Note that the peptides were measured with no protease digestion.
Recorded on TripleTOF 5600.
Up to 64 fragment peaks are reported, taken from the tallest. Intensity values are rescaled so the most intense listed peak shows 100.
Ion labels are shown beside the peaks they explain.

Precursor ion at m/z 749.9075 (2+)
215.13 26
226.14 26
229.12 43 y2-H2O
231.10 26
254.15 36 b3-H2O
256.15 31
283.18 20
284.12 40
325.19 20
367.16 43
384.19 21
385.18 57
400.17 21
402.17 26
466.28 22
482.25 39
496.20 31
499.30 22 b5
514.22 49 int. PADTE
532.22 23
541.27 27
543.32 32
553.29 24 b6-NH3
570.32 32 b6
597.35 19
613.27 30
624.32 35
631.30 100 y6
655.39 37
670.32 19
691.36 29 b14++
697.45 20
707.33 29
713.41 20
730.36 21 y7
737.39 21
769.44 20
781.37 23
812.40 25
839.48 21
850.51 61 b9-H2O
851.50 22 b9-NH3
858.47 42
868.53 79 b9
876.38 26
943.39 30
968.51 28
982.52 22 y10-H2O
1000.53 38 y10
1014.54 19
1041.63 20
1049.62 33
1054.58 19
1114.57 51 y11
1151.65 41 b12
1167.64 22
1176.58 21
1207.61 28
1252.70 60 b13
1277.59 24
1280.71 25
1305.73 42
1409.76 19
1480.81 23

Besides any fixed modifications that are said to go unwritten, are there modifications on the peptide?
No modifications to list.

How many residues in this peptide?
Peptide length = 15 residues.

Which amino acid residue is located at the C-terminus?
Valine, symbol V.

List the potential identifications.
IGTLNAAKVPADTEV (very high, 99%)

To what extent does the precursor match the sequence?
Theoretical m/z 749.9092; mass error -2.3 ppm.

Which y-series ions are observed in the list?
y6, y7, y10 and y11.